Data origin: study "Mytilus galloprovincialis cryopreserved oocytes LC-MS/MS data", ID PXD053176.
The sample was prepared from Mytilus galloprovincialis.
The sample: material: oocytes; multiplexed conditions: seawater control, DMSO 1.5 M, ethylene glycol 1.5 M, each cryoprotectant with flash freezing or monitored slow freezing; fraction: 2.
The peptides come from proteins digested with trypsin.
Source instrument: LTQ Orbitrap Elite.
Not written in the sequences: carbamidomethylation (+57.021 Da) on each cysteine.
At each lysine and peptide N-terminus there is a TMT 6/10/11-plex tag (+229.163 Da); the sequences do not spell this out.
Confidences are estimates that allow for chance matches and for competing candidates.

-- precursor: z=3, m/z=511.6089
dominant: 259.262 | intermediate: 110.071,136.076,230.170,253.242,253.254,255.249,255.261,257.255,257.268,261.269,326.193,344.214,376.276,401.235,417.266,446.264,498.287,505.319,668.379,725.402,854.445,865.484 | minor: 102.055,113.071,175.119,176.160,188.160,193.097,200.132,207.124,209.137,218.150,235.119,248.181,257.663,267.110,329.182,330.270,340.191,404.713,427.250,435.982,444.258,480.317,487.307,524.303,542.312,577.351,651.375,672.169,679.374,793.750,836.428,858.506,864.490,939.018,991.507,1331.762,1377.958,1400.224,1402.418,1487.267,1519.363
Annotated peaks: 376.28 is y1 +K | 505.32 is y2 +E | 668.38 is y3 +Y | 725.40 is y4 +G | 854.45 is y5 +E | 991.51 is y6 +H | 344.21 is b1 +N | 542.31 is b3 +TP | 679.37 is b4 +H | 340.19 is b4++ | 404.71 is b5++ +E | 487.31 is y2-H2O | 836.43 is y5-H2O | 427.25 is b2-H2O | 524.30 is b3-H2O | 417.27 is a2 | 651.38 is a4 | 102.06 is E immonium | 110.07 is H immonium | 136.08 is Y immonium | 230.17 is intact tag
ID: NTPHEGYEK (confidence 0.99)
Elemental formula: C62[13C]8H107N15[15N]2O21
Error: +0.8 ppm
Share of listed intensity explained: 38%
Bonds covered: 7 of 8
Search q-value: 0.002
Cleavage: one end was not made by the enzyme
Order not fixed by the main ion series: T2-P3